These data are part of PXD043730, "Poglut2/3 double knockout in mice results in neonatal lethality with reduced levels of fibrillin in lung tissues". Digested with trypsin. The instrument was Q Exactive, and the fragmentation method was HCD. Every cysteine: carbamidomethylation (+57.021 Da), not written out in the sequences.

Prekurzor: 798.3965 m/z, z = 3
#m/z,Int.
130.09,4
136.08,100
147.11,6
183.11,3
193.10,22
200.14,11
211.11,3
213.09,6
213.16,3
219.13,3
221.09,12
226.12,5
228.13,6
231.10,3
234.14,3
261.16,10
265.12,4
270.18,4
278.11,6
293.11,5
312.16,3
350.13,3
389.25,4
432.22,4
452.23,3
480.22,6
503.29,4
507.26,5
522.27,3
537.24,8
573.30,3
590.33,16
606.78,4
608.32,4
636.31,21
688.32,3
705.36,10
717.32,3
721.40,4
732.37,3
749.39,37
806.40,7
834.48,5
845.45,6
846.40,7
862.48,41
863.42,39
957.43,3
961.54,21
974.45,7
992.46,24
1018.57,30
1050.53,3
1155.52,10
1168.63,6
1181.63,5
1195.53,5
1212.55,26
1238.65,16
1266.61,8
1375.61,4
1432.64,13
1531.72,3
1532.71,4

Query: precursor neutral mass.
The calculation (m/z − 1.00728) × 3 returns 2392.168 Da.

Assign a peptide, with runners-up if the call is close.
NLDHGVLLVGYGYEGTDSNKNK
ID confidence: 99%

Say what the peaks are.
147.11: y1
261.16: y2
389.25: y3
503.29: y4
590.33: y5
705.36: y6
806.40: y7
863.42: y8
432.22: y8^2+
992.46: y9
1155.52: y10
1212.55: y11
606.78: y11^2+
1375.61: y12
688.32: y12^2+
1432.64: y13
1531.72: y14
228.13: b2
480.22: b4
537.24: b5
636.31: b6
749.39: b7
862.48: b8
961.54: b9
1018.57: b10
1181.63: b11
1238.65: b12
130.09: y1-NH3
573.30: y5-NH3
846.40: y8-NH3
974.45: y9-H2O
1195.53: y11-NH3
211.11: b2-NH3
732.37: b7-NH3
845.45: b8-NH3
200.14: a2
452.23: a4
608.32: a6
721.40: a7
834.48: a8
193.10: int. GY-CO
213.16: int. VL
221.09: int. GY
265.12: int. YE-CO
270.18: int. GVL
278.11: int. GYG
293.11: int. YE
350.13: int. GYE
136.08: immonium Y
1532.71: y14 M+1